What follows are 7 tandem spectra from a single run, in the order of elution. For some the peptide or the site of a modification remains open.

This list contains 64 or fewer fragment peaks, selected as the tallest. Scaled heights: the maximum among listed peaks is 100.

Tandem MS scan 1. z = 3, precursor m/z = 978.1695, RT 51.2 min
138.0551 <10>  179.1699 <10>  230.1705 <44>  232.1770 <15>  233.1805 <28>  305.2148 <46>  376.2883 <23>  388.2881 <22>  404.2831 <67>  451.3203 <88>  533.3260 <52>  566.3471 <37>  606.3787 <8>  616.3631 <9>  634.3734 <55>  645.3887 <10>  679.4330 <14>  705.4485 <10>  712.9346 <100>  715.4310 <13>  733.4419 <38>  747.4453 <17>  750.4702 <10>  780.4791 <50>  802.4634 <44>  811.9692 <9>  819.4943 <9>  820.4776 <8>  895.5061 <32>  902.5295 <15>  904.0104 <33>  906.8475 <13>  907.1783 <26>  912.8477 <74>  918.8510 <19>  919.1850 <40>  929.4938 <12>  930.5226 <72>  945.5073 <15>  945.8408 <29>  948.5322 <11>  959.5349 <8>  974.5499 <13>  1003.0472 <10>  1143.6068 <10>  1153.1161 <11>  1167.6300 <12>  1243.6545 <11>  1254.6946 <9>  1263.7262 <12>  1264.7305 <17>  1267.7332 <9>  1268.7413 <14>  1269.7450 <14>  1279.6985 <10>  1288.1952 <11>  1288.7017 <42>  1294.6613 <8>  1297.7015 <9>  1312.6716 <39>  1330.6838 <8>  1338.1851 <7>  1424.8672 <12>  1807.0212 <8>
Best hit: (+304.21)-VETVS(+79.97)QPSES(+79.97)PK(+304.21)DTIDK(+304.21)
Confidence: weak, 50%
Could also be: (+304.21)-VETVSQPS(+79.97)ES(+79.97)PK(+304.21)DTIDK(+304.21) (weak, 50%)
The site of the modification is ambiguous.
Neutral mass: 2931.487 Da
Ions assigned (first sequence):
138.0551 <10> [?]  179.1699 <10> [?]  230.1705 <44> [?]  232.1770 <15> [?]  233.1805 <28> [?]  305.2148 <46> [cleaved tag]  376.2883 <23> [a1]  388.2881 <22> [?]  404.2831 <67> [b1]  451.3203 <88> [y1]  533.3260 <52> [b2]  566.3471 <37> [y2]  606.3787 <8> [a3]  616.3631 <9> [b3-H2O]  634.3734 <55> [b3]  645.3887 <10> [int. PK(+304.21)D]  679.4330 <14> [y3]  705.4485 <10> [a4]  712.9346 <100> [y7++]  715.4310 <13> [b4-H2O]  733.4419 <38> [b4]  747.4453 <17> [y8-H3PO4++]  750.4702 <10> [?]  780.4791 <50> [y4]  802.4634 <44> [b5-H3PO4]  811.9692 <9> [y9-H3PO4++]  819.4943 <9> [?]  820.4776 <8> [?]  895.5061 <32> [y5]  902.5295 <15> [?]  904.0104 <33> [y11-H3PO4++]  906.8475 <13> [?]  907.1783 <26> [?]  912.8477 <74> [?]  918.8510 <19> [?]  919.1850 <40> [?]  929.4938 <12> [?]  930.5226 <72> [b6-H3PO4]  945.5073 <15> [precursor-H3PO4+++]  945.8408 <29> [precursor-H3PO4+++ M+1]  948.5322 <11> [?]  959.5349 <8> [?]  974.5499 <13> [int. PK(+304.21)DTID]  1003.0472 <10> [?]  1143.6068 <10> [?]  1153.1161 <11> [?]  1167.6300 <12> [?]  1243.6545 <11> [b9-H3PO4]  1254.6946 <9> [?]  1263.7262 <12> [?]  1264.7305 <17> [?]  1267.7332 <9> [?]  1268.7413 <14> [?]  1269.7450 <14> [?]  1279.6985 <10> [?]  1288.1952 <11> [?]  1288.7017 <42> [?]  1294.6613 <8> [?]  1297.7015 <9> [?]  1312.6716 <39> [?]  1330.6838 <8> [?]  1338.1851 <7> [?]  1424.8672 <12> [y7]  1807.0212 <8> [y11-H3PO4]

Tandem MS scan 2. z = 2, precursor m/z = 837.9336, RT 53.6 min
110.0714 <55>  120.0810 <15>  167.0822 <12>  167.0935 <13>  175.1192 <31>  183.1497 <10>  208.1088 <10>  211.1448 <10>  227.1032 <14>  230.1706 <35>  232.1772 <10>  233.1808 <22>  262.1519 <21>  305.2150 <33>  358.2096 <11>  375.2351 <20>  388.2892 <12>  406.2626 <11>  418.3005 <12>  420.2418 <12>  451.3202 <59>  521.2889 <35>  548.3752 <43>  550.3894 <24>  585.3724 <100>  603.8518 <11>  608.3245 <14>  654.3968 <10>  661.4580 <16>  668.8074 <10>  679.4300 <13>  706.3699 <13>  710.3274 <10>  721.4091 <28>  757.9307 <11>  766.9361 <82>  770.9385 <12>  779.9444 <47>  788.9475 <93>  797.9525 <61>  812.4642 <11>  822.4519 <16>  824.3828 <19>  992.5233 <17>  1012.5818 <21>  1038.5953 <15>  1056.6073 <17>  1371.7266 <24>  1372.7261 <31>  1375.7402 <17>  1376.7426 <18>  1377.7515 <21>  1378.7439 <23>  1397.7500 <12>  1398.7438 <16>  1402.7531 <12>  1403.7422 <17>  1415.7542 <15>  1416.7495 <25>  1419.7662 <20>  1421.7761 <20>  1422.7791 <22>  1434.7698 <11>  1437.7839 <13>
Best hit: (+304.21)-TDSLTTS(+79.97)PILSR
Confidence: strong, 95%
Neutral mass: 1673.853 Da
Order not shown by the fragments: T6-S7, P8-I9
Ions assigned:
110.0714 <55> [?]  120.0810 <15> [?]  167.0822 <12> [?]  167.0935 <13> [?]  175.1192 <31> [y1]  183.1497 <10> [?]  208.1088 <10> [?]  211.1448 <10> [?]  227.1032 <14> [?]  230.1706 <35> [?]  232.1772 <10> [?]  233.1808 <22> [?]  262.1519 <21> [y2]  305.2150 <33> [cleaved tag]  358.2096 <11> [y3-NH3]  375.2351 <20> [y3]  388.2892 <12> [?]  406.2626 <11> [b1]  418.3005 <12> [?]  420.2418 <12> [?]  451.3202 <59> [?]  521.2889 <35> [b2]  548.3752 <43> [?]  550.3894 <24> [?]  585.3724 <100> [y5]  603.8518 <11> [?]  608.3245 <14> [b3]  654.3968 <10> [y6-H3PO4]  661.4580 <16> [?]  668.8074 <10> [?]  679.4300 <13> [?]  706.3699 <13> [?]  710.3274 <10> [?]  721.4091 <28> [b4]  757.9307 <11> [?]  766.9361 <82> [?]  770.9385 <12> [?]  779.9444 <47> [?]  788.9475 <93> [precursor-H3PO4++]  797.9525 <61> [?]  812.4642 <11> [?]  822.4519 <16> [b5]  824.3828 <19> [?]  992.5233 <17> [b7-H3PO4]  1012.5818 <21> [?]  1038.5953 <15> [?]  1056.6073 <17> [y10-H3PO4]  1371.7266 <24> [?]  1372.7261 <31> [?]  1375.7402 <17> [?]  1376.7426 <18> [?]  1377.7515 <21> [?]  1378.7439 <23> [?]  1397.7500 <12> [?]  1398.7438 <16> [?]  1402.7531 <12> [?]  1403.7422 <17> [?]  1415.7542 <15> [?]  1416.7495 <25> [?]  1419.7662 <20> [?]  1421.7761 <20> [?]  1422.7791 <22> [?]  1434.7698 <11> [?]  1437.7839 <13> [?]

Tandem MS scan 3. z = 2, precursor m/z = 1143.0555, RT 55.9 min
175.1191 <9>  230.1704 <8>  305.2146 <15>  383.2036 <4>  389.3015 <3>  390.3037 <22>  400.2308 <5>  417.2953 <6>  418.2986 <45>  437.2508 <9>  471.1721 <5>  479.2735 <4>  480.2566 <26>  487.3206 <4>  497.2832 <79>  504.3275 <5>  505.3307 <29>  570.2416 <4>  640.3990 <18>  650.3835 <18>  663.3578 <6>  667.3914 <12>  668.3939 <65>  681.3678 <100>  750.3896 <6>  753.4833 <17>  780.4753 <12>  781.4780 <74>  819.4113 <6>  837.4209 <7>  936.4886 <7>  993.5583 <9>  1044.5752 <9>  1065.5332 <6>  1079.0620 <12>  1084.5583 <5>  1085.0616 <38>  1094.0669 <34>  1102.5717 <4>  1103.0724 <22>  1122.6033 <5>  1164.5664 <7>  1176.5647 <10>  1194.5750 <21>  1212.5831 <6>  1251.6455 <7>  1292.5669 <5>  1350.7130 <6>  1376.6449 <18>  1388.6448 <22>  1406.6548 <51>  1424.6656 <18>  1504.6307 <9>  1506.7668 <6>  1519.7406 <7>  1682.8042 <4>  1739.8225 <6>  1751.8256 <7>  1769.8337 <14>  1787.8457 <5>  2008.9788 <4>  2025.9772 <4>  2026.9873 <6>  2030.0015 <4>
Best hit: (+304.21)-ISYIPDEEVSS(+79.97)PSPPQR
Confidence: strong, 95%
Neutral mass: 2284.096 Da
Order not shown by the fragments: P5-D6, S10-S11, P12-S13, P15-Q16
Ions assigned:
175.1191 <9> [y1]  230.1704 <8> [?]  305.2146 <15> [cleaved tag]  383.2036 <4> [y3-NH3]  389.3015 <3> [?]  390.3037 <22> [a1]  400.2308 <5> [y3]  417.2953 <6> [?]  418.2986 <45> [b1]  437.2508 <9> [?]  471.1721 <5> [int. PDEE]  479.2735 <4> [y4-H2O]  480.2566 <26> [y4-NH3]  487.3206 <4> [b2-H2O]  497.2832 <79> [y4]  504.3275 <5> [?]  505.3307 <29> [b2]  570.2416 <4> [int. PDEEV]  640.3990 <18> [a3]  650.3835 <18> [b3-H2O]  663.3578 <6> [y6-H2O]  667.3914 <12> [?]  668.3939 <65> [b3]  681.3678 <100> [y6]  750.3896 <6> [y7-H3PO4]  753.4833 <17> [a4]  780.4753 <12> [?]  781.4780 <74> [b4]  819.4113 <6> [?]  837.4209 <7> [y8-H3PO4]  936.4886 <7> [y9-H3PO4]  993.5583 <9> [b6]  1044.5752 <9> [?]  1065.5332 <6> [y10-H3PO4]  1079.0620 <12> [?]  1084.5583 <5> [?]  1085.0616 <38> [?]  1094.0669 <34> [precursor-H3PO4++]  1102.5717 <4> [?]  1103.0724 <22> [?]  1122.6033 <5> [b7]  1164.5664 <7> [?]  1176.5647 <10> [?]  1194.5750 <21> [y11-H3PO4]  1212.5831 <6> [?]  1251.6455 <7> [b8]  1292.5669 <5> [?]  1350.7130 <6> [b9]  1376.6449 <18> [?]  1388.6448 <22> [?]  1406.6548 <51> [y13-H3PO4]  1424.6656 <18> [?]  1504.6307 <9> [y13]  1506.7668 <6> [b11-H3PO4]  1519.7406 <7> [y14-H3PO4]  1682.8042 <4> [y15-H3PO4]  1739.8225 <6> [?]  1751.8256 <7> [?]  1769.8337 <14> [y16-H3PO4]  1787.8457 <5> [?]  2008.9788 <4> [?]  2025.9772 <4> [?]  2026.9873 <6> [?]  2030.0015 <4> [?]

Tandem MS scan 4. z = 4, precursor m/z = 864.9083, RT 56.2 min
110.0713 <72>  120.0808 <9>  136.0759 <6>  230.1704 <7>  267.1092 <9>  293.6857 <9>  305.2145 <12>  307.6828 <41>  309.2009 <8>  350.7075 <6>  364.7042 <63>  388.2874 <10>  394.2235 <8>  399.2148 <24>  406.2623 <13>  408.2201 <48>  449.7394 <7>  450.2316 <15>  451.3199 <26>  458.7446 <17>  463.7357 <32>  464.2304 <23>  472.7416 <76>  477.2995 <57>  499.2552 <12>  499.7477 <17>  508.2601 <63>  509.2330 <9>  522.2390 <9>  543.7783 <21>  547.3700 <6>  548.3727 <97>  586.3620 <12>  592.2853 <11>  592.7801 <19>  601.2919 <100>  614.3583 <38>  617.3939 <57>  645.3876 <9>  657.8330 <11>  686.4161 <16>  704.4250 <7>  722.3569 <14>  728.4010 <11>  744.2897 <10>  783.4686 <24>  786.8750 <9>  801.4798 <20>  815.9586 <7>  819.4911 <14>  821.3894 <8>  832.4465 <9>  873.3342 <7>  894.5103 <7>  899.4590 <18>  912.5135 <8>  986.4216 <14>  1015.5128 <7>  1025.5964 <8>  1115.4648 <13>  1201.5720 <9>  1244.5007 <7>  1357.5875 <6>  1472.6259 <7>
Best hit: (+304.21)-TAHNSEAADLEESFNEHELEPSS(+79.97)PK(+304.21)
Confidence: very strong, 99%
Neutral mass: 3455.604 Da
Order not shown by the fragments: S13-E20, P21-S23
Ions assigned:
110.0713 <72> [immonium H]  120.0808 <9> [immonium F]  136.0759 <6> [?]  230.1704 <7> [?]  267.1092 <9> [int. EH]  293.6857 <9> [?]  305.2145 <12> [cleaved tag]  307.6828 <41> [b3++]  309.2009 <8> [y3-H3PO4++]  350.7075 <6> [?]  364.7042 <63> [b4++]  388.2874 <10> [?]  394.2235 <8> [?]  399.2148 <24> [b5-H2O++]  406.2623 <13> [b1]  408.2201 <48> [b5++]  449.7394 <7> [?]  450.2316 <15> [y5++]  451.3199 <26> [y1]  458.7446 <17> [?]  463.7357 <32> [b6-H2O++]  464.2304 <23> [b6-NH3++]  472.7416 <76> [b6++]  477.2995 <57> [b2]  499.2552 <12> [b7-H2O++]  499.7477 <17> [b7-NH3++]  508.2601 <63> [b7++]  509.2330 <9> [int. EHEL]  522.2390 <9> [?]  543.7783 <21> [b8++]  547.3700 <6> [?]  548.3727 <97> [y2]  586.3620 <12> [a3]  592.2853 <11> [b9-H2O++]  592.7801 <19> [b9-NH3++]  601.2919 <100> [b9++]  614.3583 <38> [b3]  617.3939 <57> [y3-H3PO4]  645.3876 <9> [?]  657.8330 <11> [b10++]  686.4161 <16> [?]  704.4250 <7> [y4-H3PO4]  722.3569 <14> [b11++]  728.4010 <11> [b4]  744.2897 <10> [?]  783.4686 <24> [?]  786.8750 <9> [b12++]  801.4798 <20> [y5-H3PO4]  815.9586 <7> [?]  819.4911 <14> [?]  821.3894 <8> [b13-H2O++]  832.4465 <9> [?]  873.3342 <7> [?]  894.5103 <7> [?]  899.4590 <18> [y5]  912.5135 <8> [?]  986.4216 <14> [?]  1015.5128 <7> [b7]  1025.5964 <8> [?]  1115.4648 <13> [?]  1201.5720 <9> [b9]  1244.5007 <7> [?]  1357.5875 <6> [?]  1472.6259 <7> [?]

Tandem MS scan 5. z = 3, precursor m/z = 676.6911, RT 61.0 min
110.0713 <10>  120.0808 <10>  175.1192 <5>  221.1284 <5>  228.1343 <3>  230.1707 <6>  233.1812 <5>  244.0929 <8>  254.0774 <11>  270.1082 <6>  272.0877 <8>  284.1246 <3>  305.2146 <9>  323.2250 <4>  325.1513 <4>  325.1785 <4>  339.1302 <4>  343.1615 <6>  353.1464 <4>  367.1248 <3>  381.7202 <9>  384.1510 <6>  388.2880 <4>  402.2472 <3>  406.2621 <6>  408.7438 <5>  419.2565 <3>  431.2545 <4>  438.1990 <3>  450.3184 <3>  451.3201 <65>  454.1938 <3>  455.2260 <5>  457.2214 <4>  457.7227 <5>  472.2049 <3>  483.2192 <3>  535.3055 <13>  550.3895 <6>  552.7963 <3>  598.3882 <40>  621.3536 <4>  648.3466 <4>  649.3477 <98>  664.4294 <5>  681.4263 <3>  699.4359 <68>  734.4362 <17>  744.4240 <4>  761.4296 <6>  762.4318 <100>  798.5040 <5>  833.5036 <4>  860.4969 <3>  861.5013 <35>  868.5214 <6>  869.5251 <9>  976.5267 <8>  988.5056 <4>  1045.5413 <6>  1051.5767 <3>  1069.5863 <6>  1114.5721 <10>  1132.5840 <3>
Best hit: (+304.21)-TENLVDS(+79.97)SVTFK(+304.21)
Confidence: moderate, 75%
Could also be: (+304.21)-TENLVDSS(+79.97)VTFK(+304.21) (very weak, 20%)
The site of the modification is ambiguous.
Neutral mass: 2027.051 Da
Ions assigned (first sequence):
110.0713 <10> [?]  120.0808 <10> [immonium F]  175.1192 <5> [?]  221.1284 <5> [?]  228.1343 <3> [int. NL]  230.1707 <6> [?]  233.1812 <5> [?]  244.0929 <8> [int. EN]  254.0774 <11> [?]  270.1082 <6> [?]  272.0877 <8> [?]  284.1246 <3> [?]  305.2146 <9> [cleaved tag]  323.2250 <4> [?]  325.1513 <4> [?]  325.1785 <4> [?]  339.1302 <4> [?]  343.1615 <6> [?]  353.1464 <4> [?]  367.1248 <3> [?]  381.7202 <9> [?]  384.1510 <6> [?]  388.2880 <4> [?]  402.2472 <3> [?]  406.2621 <6> [b1]  408.7438 <5> [?]  419.2565 <3> [?]  431.2545 <4> [?]  438.1990 <3> [?]  450.3184 <3> [?]  451.3201 <65> [y1]  454.1938 <3> [?]  455.2260 <5> [?]  457.2214 <4> [?]  457.7227 <5> [?]  472.2049 <3> [?]  483.2192 <3> [?]  535.3055 <13> [b2]  550.3895 <6> [?]  552.7963 <3> [?]  598.3882 <40> [y2]  621.3536 <4> [a3]  648.3466 <4> [?]  649.3477 <98> [b3]  664.4294 <5> [?]  681.4263 <3> [y3-H2O]  699.4359 <68> [y3]  734.4362 <17> [a4]  744.4240 <4> [b4-H2O]  761.4296 <6> [?]  762.4318 <100> [b4]  798.5040 <5> [y4]  833.5036 <4> [a5]  860.4969 <3> [?]  861.5013 <35> [b5]  868.5214 <6> [?]  869.5251 <9> [?]  976.5267 <8> [b6]  988.5056 <4> [?]  1045.5413 <6> [b7-H3PO4]  1051.5767 <3> [?]  1069.5863 <6> [y7-H3PO4]  1114.5721 <10> [?]  1132.5840 <3> [b8-H3PO4]

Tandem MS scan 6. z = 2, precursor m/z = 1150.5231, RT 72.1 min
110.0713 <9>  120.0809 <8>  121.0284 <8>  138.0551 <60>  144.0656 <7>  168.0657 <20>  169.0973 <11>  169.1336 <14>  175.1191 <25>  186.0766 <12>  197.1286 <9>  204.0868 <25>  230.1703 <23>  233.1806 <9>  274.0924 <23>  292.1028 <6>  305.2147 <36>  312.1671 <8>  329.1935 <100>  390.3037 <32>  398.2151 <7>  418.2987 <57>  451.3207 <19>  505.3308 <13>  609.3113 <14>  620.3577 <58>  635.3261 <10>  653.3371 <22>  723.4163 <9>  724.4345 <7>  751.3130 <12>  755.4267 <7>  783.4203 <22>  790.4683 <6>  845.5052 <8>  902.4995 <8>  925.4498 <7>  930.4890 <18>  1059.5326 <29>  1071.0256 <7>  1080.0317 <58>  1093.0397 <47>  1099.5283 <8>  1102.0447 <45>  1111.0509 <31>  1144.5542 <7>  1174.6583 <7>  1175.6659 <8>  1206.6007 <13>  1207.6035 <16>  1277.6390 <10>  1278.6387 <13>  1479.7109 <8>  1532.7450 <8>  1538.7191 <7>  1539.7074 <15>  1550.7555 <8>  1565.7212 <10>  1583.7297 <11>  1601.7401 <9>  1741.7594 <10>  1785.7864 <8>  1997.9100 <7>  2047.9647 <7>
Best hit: (+304.21)-ISDYFEFAGGSAPGTS(+79.97)PGR
Confidence: strong, 90%
Neutral mass: 2299.032 Da
Order not shown by the fragments: G9-A12, P13-S16, P17-G18
Ions assigned:
110.0713 <9> [?]  120.0809 <8> [immonium F]  121.0284 <8> [?]  138.0551 <60> [?]  144.0656 <7> [?]  168.0657 <20> [?]  169.0973 <11> [?]  169.1336 <14> [?]  175.1191 <25> [y1]  186.0766 <12> [?]  197.1286 <9> [?]  204.0868 <25> [?]  230.1703 <23> [?]  233.1806 <9> [?]  274.0924 <23> [?]  292.1028 <6> [?]  305.2147 <36> [cleaved tag]  312.1671 <8> [y3-NH3]  329.1935 <100> [y3]  390.3037 <32> [a1]  398.2151 <7> [y4-H3PO4]  418.2987 <57> [b1]  451.3207 <19> [?]  505.3308 <13> [b2]  609.3113 <14> [?]  620.3577 <58> [b3]  635.3261 <10> [?]  653.3371 <22> [y7-H3PO4]  723.4163 <9> [?]  724.4345 <7> [?]  751.3130 <12> [y7]  755.4267 <7> [a4]  783.4203 <22> [b4]  790.4683 <6> [?]  845.5052 <8> [?]  902.4995 <8> [a5]  925.4498 <7> [y11-H3PO4]  930.4890 <18> [b5]  1059.5326 <29> [b6]  1071.0256 <7> [?]  1080.0317 <58> [?]  1093.0397 <47> [?]  1099.5283 <8> [?]  1102.0447 <45> [?]  1111.0509 <31> [?]  1144.5542 <7> [?]  1174.6583 <7> [?]  1175.6659 <8> [?]  1206.6007 <13> [b7]  1207.6035 <16> [b7 M+1]  1277.6390 <10> [b8]  1278.6387 <13> [b8 M+1]  1479.7109 <8> [?]  1532.7450 <8> [?]  1538.7191 <7> [?]  1539.7074 <15> [?]  1550.7555 <8> [?]  1565.7212 <10> [?]  1583.7297 <11> [?]  1601.7401 <9> [?]  1741.7594 <10> [?]  1785.7864 <8> [?]  1997.9100 <7> [?]  2047.9647 <7> [?]

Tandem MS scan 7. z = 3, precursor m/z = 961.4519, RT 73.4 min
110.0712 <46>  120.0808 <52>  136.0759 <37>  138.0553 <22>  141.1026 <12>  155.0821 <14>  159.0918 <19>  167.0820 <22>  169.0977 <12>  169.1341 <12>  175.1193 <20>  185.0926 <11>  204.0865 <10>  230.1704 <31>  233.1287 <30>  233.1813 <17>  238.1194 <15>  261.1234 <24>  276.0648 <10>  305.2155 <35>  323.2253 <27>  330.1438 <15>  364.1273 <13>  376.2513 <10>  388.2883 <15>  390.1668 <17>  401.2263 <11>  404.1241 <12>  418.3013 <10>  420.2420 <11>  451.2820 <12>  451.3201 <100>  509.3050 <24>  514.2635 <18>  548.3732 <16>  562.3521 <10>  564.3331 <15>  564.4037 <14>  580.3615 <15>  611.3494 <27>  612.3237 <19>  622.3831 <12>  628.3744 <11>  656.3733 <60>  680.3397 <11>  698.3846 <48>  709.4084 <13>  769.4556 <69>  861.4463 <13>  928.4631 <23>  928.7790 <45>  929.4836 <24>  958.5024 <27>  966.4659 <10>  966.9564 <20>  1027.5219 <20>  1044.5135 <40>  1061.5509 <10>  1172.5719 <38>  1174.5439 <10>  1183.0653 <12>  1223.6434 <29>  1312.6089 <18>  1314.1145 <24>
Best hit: (+304.21)-GFFIC(+57.02)DQPYEPVS(+79.97)PYSC(+57.02)K(+304.21)
Confidence: very strong, 99%
Neutral mass: 2881.334 Da
Order not shown by the fragments: G1-F2, P8-S13
Ions assigned:
110.0712 <46> [?]  120.0808 <52> [immonium F]  136.0759 <37> [immonium Y]  138.0553 <22> [?]  141.1026 <12> [?]  155.0821 <14> [?]  159.0918 <19> [?]  167.0820 <22> [?]  169.0977 <12> [?]  169.1341 <12> [?]  175.1193 <20> [?]  185.0926 <11> [?]  204.0865 <10> [?]  230.1704 <31> [?]  233.1287 <30> [int. PY-CO]  233.1813 <17> [?]  238.1194 <15> [?]  261.1234 <24> [int. PY]  276.0648 <10> [int. C(+57.02)D]  305.2155 <35> [cleaved tag]  323.2253 <27> [?]  330.1438 <15> [?]  364.1273 <13> [int. PVS(+79.97)]  376.2513 <10> [?]  388.2883 <15> [?]  390.1668 <17> [int. PYE]  401.2263 <11> [?]  404.1241 <12> [int. C(+57.02)DQ]  418.3013 <10> [?]  420.2420 <11> [?]  451.2820 <12> [?]  451.3201 <100> [y1]  509.3050 <24> [b2]  514.2635 <18> [y6-H3PO4++]  548.3732 <16> [?]  562.3521 <10> [?]  564.3331 <15> [?]  564.4037 <14> [?]  580.3615 <15> [?]  611.3494 <27> [y2]  612.3237 <19> [y8-H3PO4++]  622.3831 <12> [?]  628.3744 <11> [a3]  656.3733 <60> [b3]  680.3397 <11> [?]  698.3846 <48> [y3]  709.4084 <13> [?]  769.4556 <69> [b4]  861.4463 <13> [y4]  928.4631 <23> [?]  928.7790 <45> [?]  929.4836 <24> [b5]  958.5024 <27> [y5]  966.4659 <10> [?]  966.9564 <20> [?]  1027.5219 <20> [y6-H3PO4]  1044.5135 <40> [b6]  1061.5509 <10> [?]  1172.5719 <38> [b7]  1174.5439 <10> [?]  1183.0653 <12> [?]  1223.6434 <29> [y8-H3PO4]  1312.6089 <18> [?]  1314.1145 <24> [?]

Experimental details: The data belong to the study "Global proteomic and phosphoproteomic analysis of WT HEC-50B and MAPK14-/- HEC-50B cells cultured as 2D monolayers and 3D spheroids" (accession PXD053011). The biological source of the sample is Homo sapiens. The sample: strain: HEC-50B; material: cells; time: 12 days culture; extract: phosphopeptides (Fe-NTA enrichment); mixed conditions: wild type and MAPK14 knockout, 2D monolayer and 3D spheroid; fraction: 3. Protease used: trypsin. Setup: Orbitrap Exploris 480, HCD.